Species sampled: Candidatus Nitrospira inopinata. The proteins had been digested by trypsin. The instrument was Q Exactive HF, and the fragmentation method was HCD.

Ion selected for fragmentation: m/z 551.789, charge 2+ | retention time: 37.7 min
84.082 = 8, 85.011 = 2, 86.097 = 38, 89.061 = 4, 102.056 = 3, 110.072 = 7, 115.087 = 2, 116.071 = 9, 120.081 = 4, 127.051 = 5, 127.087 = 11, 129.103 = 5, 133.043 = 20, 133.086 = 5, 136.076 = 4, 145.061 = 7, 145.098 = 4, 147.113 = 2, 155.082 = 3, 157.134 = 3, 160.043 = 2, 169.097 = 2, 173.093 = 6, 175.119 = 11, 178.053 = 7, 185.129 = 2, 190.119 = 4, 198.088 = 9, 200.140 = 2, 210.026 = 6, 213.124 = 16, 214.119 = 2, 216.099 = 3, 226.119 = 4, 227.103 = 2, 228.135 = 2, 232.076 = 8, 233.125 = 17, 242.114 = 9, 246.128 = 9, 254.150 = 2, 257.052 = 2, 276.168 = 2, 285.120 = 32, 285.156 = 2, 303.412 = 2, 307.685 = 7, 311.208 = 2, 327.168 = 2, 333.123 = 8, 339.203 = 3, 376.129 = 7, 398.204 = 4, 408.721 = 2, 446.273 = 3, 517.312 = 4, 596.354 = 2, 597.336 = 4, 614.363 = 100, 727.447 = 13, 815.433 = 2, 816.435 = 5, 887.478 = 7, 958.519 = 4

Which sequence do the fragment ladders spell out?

For precursor m/z 551.789 and charge 2+: neutral mass 1101.563 Da.

y ions in order from the C-terminus, measured from water plus a proton (19.018):
y1 175.119: +156.101 = R
y2 276.168: +101.049 = T
y4 446.273: +170.105 = a gap that may be A + V, or G + L/I (this step gives no order)
y5 517.312: +71.039 = A
y6 614.363: +97.051 = P
y7 727.447: +113.084 = L/I
y8 887.478: +160.031 = C(+57.02)
y9 958.519: +71.041 = A
Subtracting the last y ion from MH+: 144.05 = a gap that may be G + S (this step gives no order)

b ions in order from the N-terminus, measured from a proton (1.007):
b? 145.061: +144.054 = a gap that may be G + S (this step gives no order)
b? 216.099: +71.038 = A
b? 376.129: +160.030 = C(+57.02)

These singly charged ions give only part of the sequence: [144.054 Da]AC[Carbamidomethyl]LPA[170.105 Da]TR. L stands for leucine or isoleucine, which have the same mass.

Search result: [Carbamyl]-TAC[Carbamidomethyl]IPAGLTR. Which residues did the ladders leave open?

144.054: [Carbamyl]-T, 144.053 by calculation
170.105: GL, 170.106 by calculation
The peptide's calculated mass is 1101.560 Da.

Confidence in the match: 0.90
Labelled peaks:
m/z 86.097: imm(L/I)
m/z 133.043: imm(C(cam))
m/z 145.061: b1
m/z 169.097: int(PA)
m/z 175.119: y1
m/z 198.088: b2-H2O
m/z 216.099: b2
m/z 226.119: int(PAG)
m/z 232.076: int(AC[Carbamidomethyl])
m/z 276.168: y2
m/z 307.685: y6 2+
m/z 339.203: int(IPAG)
m/z 376.129: b3
m/z 446.273: y4
m/z 517.312: y5
m/z 596.354: y6-H2O
m/z 597.336: y6-NH3
m/z 614.363: y6
m/z 727.447: y7
m/z 887.478: y8
m/z 958.519: y9